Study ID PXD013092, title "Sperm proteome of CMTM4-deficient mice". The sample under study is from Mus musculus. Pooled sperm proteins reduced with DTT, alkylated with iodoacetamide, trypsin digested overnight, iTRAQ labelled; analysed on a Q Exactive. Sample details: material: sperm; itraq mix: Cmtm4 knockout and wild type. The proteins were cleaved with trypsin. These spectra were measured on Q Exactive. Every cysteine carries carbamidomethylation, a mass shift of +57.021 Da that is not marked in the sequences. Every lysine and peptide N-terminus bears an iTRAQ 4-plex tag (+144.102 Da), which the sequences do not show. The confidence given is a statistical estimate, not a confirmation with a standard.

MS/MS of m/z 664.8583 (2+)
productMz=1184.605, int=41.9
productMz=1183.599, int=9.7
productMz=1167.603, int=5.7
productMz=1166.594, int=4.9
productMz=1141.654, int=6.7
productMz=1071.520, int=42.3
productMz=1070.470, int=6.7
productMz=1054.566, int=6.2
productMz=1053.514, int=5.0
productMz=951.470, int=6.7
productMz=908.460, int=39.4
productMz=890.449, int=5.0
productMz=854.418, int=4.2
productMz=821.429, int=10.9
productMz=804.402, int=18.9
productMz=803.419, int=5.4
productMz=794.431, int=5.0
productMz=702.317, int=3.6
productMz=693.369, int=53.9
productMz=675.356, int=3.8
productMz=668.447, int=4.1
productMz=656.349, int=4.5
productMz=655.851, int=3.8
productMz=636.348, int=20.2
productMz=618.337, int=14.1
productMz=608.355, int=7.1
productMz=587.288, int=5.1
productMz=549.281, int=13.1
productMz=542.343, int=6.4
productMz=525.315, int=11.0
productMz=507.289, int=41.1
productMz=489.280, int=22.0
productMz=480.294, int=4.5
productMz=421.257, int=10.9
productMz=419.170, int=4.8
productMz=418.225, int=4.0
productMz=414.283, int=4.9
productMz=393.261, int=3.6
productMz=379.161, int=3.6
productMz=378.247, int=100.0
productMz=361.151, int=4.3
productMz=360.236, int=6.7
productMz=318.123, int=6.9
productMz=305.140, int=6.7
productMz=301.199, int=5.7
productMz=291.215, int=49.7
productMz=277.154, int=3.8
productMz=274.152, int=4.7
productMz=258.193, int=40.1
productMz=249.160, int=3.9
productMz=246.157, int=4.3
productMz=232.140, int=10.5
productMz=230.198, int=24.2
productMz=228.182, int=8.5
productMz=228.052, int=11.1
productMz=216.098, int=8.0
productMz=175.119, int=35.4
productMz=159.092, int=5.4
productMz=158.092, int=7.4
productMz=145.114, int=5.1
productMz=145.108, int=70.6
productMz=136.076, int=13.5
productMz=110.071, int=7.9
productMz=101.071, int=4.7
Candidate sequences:
* LYSQWESK (99%)
Modified residues: only the fixed ones | Elemental formula: C56[13C]6H93N13[15N]2O17 | Calculated monoisotopic mass: 1327.7016 Da | Precursor error: +0.3 ppm | Intensity explained: 69% | Cleavages seen: 7 of 7 | Order not fixed by the main ion series: none
Interpreted peaks:
291.215 y1
378.247 y2
507.289 y3
693.369 y4
821.429 y5
908.460 y6
1071.520 y7
258.193 b1
421.257 b2
636.348 b4
951.470 b6
360.236 y2-H2O
489.280 y3-H2O
675.356 y4-H2O
803.419 y5-H2O
890.449 y6-H2O
1053.514 y7-H2O
618.337 b4-H2O
230.198 a1
393.261 a2
480.294 a3
608.355 a4
655.851 precursor-H2O++
656.349 precursor-NH3++
216.098 int SQ
361.151 int YSQ-H2O
379.161 int YSQ
101.071 imm. Q
136.076 imm. Y
159.092 imm. W
145.108 whole tag